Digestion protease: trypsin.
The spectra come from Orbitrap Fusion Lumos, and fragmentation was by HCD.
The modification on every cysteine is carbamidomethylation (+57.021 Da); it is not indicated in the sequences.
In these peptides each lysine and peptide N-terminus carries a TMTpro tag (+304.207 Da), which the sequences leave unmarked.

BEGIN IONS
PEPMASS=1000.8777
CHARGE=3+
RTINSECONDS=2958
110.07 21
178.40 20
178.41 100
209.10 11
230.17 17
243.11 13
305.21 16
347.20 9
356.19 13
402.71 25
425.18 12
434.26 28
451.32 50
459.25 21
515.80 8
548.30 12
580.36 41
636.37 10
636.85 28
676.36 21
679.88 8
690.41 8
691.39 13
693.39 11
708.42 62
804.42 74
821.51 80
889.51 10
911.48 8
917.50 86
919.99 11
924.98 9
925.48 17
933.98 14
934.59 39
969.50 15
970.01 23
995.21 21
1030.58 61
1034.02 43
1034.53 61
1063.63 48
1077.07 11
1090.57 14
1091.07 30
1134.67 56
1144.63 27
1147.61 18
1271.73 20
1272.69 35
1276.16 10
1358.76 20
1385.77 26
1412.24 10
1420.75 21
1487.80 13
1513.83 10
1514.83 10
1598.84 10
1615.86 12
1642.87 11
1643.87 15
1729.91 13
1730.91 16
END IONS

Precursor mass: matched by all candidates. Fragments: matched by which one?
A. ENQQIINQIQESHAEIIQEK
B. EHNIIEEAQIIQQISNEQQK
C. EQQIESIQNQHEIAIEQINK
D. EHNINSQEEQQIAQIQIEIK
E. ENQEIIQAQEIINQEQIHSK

The answer is A. Compare the matched b and y ions: 29 for A, 3 for B, 2 for C, 4 for D and 4 for E.

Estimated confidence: secure
Assignments: immonium H 110.07 | int. HA 209.10 | int. NQ 243.11 | intact tag 305.21 | int. INQ 356.19 | int. ESHA 425.18 | b1 434.26 | y1 451.32 | b2 548.30 | y2 580.36 | y8++ 636.37 | b3 676.36 | y9++ 679.88 | y3-H2O 690.41 | y3-NH3 691.39 | y3 708.42 | b4 804.42 | y4 821.51 | a5 889.51 | b5 917.50 | b13-H2O++ 924.98 | b13-NH3++ 925.48 | b13++ 933.98 | y5 934.59 | b14++ 969.50 | b14++ isotope 970.01 | p-NH3+++ 995.21 | b6 1030.58 | b15++ 1034.02 | b15++ isotope 1034.53 | y6 1063.63 | b16++ 1090.57 | b16++ isotope 1091.07 | y7 1134.67 | b7 1144.63 | y8 1271.73 | b8 1272.69 | y9 1358.76 | b9 1385.77 | y10 1487.80 | b10 1513.83 | b10 isotope 1514.83 | y11-NH3 1598.84 | y11 1615.86 | b11 1642.87 | b11 isotope 1643.87 | b12 1729.91 | b12 isotope 1730.91